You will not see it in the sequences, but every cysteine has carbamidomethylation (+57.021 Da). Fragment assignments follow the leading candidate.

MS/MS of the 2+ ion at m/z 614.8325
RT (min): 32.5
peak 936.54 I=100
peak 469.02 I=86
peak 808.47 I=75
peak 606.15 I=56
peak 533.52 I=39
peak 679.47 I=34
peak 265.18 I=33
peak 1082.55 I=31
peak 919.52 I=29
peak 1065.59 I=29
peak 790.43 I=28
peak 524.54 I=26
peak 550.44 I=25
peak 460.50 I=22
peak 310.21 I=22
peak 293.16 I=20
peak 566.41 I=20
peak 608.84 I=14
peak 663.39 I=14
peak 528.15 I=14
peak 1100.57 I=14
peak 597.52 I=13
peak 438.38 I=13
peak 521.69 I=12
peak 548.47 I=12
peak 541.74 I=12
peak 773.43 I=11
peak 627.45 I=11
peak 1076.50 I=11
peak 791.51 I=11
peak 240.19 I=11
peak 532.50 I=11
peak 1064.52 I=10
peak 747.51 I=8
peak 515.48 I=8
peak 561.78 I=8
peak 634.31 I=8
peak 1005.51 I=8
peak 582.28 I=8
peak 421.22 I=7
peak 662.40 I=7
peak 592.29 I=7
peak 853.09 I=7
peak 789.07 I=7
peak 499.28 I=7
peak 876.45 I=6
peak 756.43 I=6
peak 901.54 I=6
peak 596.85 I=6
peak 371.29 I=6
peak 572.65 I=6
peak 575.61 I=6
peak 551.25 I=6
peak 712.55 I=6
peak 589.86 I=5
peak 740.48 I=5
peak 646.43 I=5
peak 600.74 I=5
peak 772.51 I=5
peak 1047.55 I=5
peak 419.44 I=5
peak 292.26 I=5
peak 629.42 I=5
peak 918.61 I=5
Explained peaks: 310.21 -> y2 +YK, 438.38 -> y3 +K, 566.41 -> y4 +Q, 679.47 -> y5 +L, 808.47 -> y6 +E, 936.54 -> y7 +K, 469.02 -> y7++, 1065.59 -> y8 +E, 533.52 -> y8++, 293.16 -> b2 +YE, 421.22 -> b3 +K, 663.39 -> b5 +EL, 919.52 -> b7 +QK, 1082.55 -> b8 +Y, 292.26 -> y2-H2O, 662.40 -> y5-NH3, 790.43 -> y6-H2O, 918.61 -> y7-H2O, 1047.55 -> y8-H2O, 646.43 -> b5-NH3, 773.43 -> b6-H2O, 901.54 -> b7-H2O, 1064.52 -> b8-H2O, 265.18 -> a2, 606.15 -> parent-H2O++
Leading candidate: YEKELQKYK
Assignment confidence: 99%
Not ruled out: n/a
Bonds covered: 8 of 8

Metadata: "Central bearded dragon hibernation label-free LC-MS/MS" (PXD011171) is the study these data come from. The biological source of the sample is Pogona vitticeps. Proteolysis: trypsin. Source instrument: Orbitrap Fusion Lumos. Fragment tolerance: 0.5 m/z.